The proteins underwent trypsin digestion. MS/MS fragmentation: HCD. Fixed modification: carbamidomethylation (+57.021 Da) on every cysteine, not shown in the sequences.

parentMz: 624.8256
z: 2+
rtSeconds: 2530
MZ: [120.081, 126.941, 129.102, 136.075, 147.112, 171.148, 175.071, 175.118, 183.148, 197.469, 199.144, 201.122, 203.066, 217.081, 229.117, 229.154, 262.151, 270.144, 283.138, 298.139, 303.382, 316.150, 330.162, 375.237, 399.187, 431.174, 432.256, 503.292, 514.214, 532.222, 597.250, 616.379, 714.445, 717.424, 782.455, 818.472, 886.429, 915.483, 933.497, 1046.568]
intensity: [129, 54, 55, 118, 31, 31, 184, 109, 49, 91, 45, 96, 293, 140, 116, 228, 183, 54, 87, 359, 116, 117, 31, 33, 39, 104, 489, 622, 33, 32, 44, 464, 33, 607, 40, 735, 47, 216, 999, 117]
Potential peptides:
1. DSLDTTLAGISR [secure]
Modified residues: none | Calculated mass: 1247.6357 Da | Intensity explained: 80% | Backbone bonds with an ion: 10 of 11 | Residues the ladder does not order: D1-S2
Interpreted peaks: 933.50 = y9, 818.47 = y8, 503.29 = y5, 717.42 = y7, 432.26 = y4, 616.38 = y6, 298.14 = b3-H2O, 203.07 = b2, 915.48 = y9-H2O, 175.07 = a2, 262.15 = y2, 217.08 = int(DT), 316.15 = b3, 229.12 = int(LD), 175.12 = y1, 431.17 = b4, 201.12 = int(SL), 375.24 = y3, 514.21 = b5-H2O, 532.22 = b5